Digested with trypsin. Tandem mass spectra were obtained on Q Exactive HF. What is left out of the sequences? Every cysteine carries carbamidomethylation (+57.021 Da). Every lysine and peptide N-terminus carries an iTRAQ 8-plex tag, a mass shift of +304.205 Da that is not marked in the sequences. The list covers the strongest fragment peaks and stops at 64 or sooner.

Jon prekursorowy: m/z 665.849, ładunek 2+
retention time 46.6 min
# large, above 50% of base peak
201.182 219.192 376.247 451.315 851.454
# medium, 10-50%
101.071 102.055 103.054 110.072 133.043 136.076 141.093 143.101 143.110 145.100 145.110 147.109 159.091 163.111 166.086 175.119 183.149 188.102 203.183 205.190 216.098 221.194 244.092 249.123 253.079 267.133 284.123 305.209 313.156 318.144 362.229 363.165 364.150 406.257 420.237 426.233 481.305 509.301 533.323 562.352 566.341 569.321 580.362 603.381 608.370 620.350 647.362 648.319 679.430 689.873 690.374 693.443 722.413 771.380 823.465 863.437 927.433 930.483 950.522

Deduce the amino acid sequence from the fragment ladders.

The precursor is at m/z 665.849, its charge is 2+, and its neutral mass is 1329.683 Da.

Reading from the N-terminal end, the b series starts at a proton (1.007):
b1 362.229: +361.222 = G with the terminal +304.21
b2 509.301: +147.072 = F
b3 608.370: +99.069 = V
b4 722.413: +114.043 = N
b5 851.454: +129.041 = E
b6 950.522: +99.068 = V
Last b ion to whole peptide (MH+, less water): 362.16 = a gap (residues unknown)

Sequence with mass gaps: GFVNEV<362.16>.

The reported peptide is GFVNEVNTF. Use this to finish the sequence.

- NTF: calculated 362.159, observed 362.16
Peptide mass: 1329.687 Da (calculated).

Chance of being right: 99%
Fragment assignments:
102.055 → immonium E
166.086 → y1
249.123 → y2-H2O
267.133 → y2
305.209 → cleaved tag
362.229 → b1
363.165 → y3-H2O
364.150 → y3-NH3
481.305 → a2
509.301 → b2
608.370 → b3
722.413 → b4
823.465 → a5
851.454 → b5
950.522 → b6